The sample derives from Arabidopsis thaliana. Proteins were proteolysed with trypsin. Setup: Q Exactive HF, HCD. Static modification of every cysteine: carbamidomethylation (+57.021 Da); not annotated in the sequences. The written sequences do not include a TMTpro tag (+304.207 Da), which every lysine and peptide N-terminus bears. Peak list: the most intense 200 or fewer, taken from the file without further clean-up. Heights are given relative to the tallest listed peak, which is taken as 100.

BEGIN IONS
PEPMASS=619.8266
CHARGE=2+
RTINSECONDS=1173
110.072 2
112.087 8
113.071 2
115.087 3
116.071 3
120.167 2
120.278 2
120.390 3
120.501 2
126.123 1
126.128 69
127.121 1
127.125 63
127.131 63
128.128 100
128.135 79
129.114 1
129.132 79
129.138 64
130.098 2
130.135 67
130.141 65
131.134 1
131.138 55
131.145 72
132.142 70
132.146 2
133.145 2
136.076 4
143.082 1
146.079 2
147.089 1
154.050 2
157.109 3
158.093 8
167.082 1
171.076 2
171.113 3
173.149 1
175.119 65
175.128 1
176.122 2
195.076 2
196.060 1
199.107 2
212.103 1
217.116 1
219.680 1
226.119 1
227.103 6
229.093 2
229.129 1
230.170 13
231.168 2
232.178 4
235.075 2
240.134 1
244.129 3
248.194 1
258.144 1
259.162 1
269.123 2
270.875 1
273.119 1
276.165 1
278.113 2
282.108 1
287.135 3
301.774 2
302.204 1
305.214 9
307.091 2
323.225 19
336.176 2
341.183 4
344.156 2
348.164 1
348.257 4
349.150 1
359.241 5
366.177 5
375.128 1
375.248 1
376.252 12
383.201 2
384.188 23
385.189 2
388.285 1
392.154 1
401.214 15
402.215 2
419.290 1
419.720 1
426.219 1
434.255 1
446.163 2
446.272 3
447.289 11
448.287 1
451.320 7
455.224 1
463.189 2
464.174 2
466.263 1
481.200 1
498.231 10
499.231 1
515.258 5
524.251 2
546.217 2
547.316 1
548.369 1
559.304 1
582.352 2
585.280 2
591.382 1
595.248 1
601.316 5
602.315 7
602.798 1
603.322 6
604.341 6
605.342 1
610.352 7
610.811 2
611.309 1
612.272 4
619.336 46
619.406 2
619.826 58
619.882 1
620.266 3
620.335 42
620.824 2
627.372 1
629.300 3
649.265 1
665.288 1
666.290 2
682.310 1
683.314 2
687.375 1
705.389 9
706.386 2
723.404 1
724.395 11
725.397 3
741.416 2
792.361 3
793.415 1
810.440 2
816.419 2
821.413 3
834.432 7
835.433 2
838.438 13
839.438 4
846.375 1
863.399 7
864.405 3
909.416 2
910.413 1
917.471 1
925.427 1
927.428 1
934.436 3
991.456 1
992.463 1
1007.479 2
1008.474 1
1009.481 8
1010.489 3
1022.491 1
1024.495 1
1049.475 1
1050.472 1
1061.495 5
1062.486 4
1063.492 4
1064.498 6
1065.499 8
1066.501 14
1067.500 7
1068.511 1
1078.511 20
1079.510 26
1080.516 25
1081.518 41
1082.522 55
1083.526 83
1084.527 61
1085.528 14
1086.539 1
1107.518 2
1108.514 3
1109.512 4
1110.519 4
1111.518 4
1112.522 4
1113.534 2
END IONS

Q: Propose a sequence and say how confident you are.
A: AAYNNPER
Certainty: 0.99
Other possibilities: n/a

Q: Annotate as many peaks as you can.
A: 175.119 is y1, 401.214 is y3, 515.258 is y4, 629.300 is y5, 792.361 is y6, 863.399 is y7, 376.252 is b1, 447.289 is b2, 610.352 is b3, 724.395 is b4, 838.438 is b5, 157.109 is y1-H2O, 158.093 is y1-NH3, 287.135 is y2-NH3, 383.201 is y3-H2O, 384.188 is y3-NH3, 498.231 is y4-NH3, 612.272 is y5-NH3, 846.375 is y7-NH3, 821.413 is b5-NH3, 348.257 is a1, 419.290 is a2, 582.352 is a3, 810.440 is a5, 619.826 is precursor^2, 349.150 is int(AYN), 392.154 is int(YNN), 112.087 is immonium R-NH3, 129.114 is immonium R, 136.076 is immonium Y, 305.214 is whole tag, 126.123 is reporter ion, 126.128 is reporter ion, 127.121 is reporter ion, 127.125 is reporter ion, 127.131 is reporter ion, 128.128 is reporter ion, 128.135 is reporter ion, 129.132 is reporter ion, 129.138 is reporter ion, 130.135 is reporter ion, 130.141 is reporter ion, 131.134 is reporter ion, 131.138 is reporter ion, 131.145 is reporter ion, 132.142 is reporter ion, 132.146 is reporter ion, 133.145 is reporter ion, 176.122 is y1 M+1, 385.189 is y3-NH3 M+1, 402.215 is y3 M+1, 499.231 is y4-NH3 M+1, 725.397 is b4 M+1, 839.438 is b5 M+1, 864.405 is y7 M+1

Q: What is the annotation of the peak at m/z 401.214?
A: The peak at m/z 401.214 is y3: the last 3 residues (PER), charge 1+.

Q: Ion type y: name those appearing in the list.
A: y1, y3, y4, y5, y6 and y7.

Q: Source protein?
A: Probable ubiquitin receptor RAD23a (RAD23A, Q84L32), residues 172 to 179; number of other genes with the same peptide: 3.